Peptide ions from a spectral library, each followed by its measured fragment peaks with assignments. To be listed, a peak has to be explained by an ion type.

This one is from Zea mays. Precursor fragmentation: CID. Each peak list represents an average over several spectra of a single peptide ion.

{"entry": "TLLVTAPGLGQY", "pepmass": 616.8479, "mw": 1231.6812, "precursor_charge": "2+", "mz": [187.1408, 215.1347, 268.1595, 292.1243, 293.1075, 296.1917, 310.1337, 314.2009, 325.1810, 328.2163, 350.1276, 367.1541, 369.2063, 385.2393, 399.2896, 427.2838, 453.2385, 480.2387, 510.3207, 528.3315, 537.2593, 571.3725, 581.3559, 599.3670, 634.3100, 688.3203, 696.4175, 705.3463, 735.4269, 753.4393, 788.3852, 806.3912, 848.5145, 866.5228, 905.4616, 923.5435, 1018.5431], "height": [5, 9, 5, 7, 11, 3, 4, 3, 5, 22, 12, 5, 8, 3, 4, 11, 18, 3, 8, 9, 3, 4, 23, 18, 100, 5, 3, 25, 4, 14, 5, 8, 4, 5, 4, 4, 3], "ion": ["a2", "b2", "internal PGL", "y2-H2O", "y2-NH3", "internal LVT-H2O", "y2", "internal LVT", "internal PGLG", "b3", "y3-NH3", "y3", "internal VTAP", "internal LVTA", "a4", "b4", "internal PGLGQ", "y4", "b5-H2O", "b5", "y5", "a6", "b6-H2O", "b6", "y6", "y7-NH3", "b7", "y7", "b8-H2O", "b8", "y8-H2O", "y8", "b9-H2O", "b9", "y9", "b10", "y10"]}
Reliability: confident